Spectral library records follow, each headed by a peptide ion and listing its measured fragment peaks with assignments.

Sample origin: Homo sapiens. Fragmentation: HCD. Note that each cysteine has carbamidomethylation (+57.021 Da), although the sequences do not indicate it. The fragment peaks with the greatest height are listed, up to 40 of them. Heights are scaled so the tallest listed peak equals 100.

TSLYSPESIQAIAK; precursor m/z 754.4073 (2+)
[
101.072 8 (imm(Q))
102.055 10 (imm(E))
110.072 26
116.070 10
120.081 54
129.103 100 (y1-H2O)
130.086 19 (y1-NH3)
136.076 67 (imm(Y))
147.113 26 (y1)
161.092 19 (a2)
171.076 28 (b2-H2O)
173.128 8
175.119 33
178.053 26
185.092 8 (internal SP)
185.164 36
189.088 40 (b2)
199.180 20
210.026 15
213.160 45
218.150 17 (y2)
227.103 9 (internal PE)
227.176 8
240.134 24
249.159 25
251.101 15 (internal YS)
284.160 78 (b3-H2O)
302.171 23 (b3)
314.135 8 (internal SPE)
326.243 9
402.271 10 (y4)
530.330 8 (y5)
626.312 18 (internal PESIQA)
712.273 19
838.518 10
956.546 56 (y9)
1043.565 34 (y10)
1067.441 17
1181.534 8
1206.631 8 (y11)
]
Confidence: secure, 99%

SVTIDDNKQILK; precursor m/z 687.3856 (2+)
[
129.103 33 (y1-H2O)
130.087 22 (y1-NH3)
147.113 34 (y1)
159.113 100 (a2)
187.108 58 (b2)
187.144 72 (internal TI-CO)
201.124 5 (internal VT)
215.139 7 (internal TI)
242.152 7 (internal QI)
253.094 9
260.197 26 (y2)
270.146 40 (b3-H2O)
284.010 9
288.156 47 (b3)
315.040 43
330.167 5 (internal TID)
355.235 9 (internal QIL)
373.282 8 (y3)
450.745 5
471.988 8
496.994 16
501.342 6 (y4)
543.814 9 (y9++)
594.336 29 (y10++)
601.250 6
629.433 9 (y5)
714.343 28
743.480 25 (y6)
815.394 5
827.428 18
858.507 18 (y7)
888.860 6
926.464 6
956.513 8 (y8-NH3)
973.532 84 (y8)
1001.487 9 (b9)
1002.489 9 (b9 isotope)
1086.619 27 (y9)
1154.613 5
1187.665 29 (y10)
]
Confidence: secure, 99%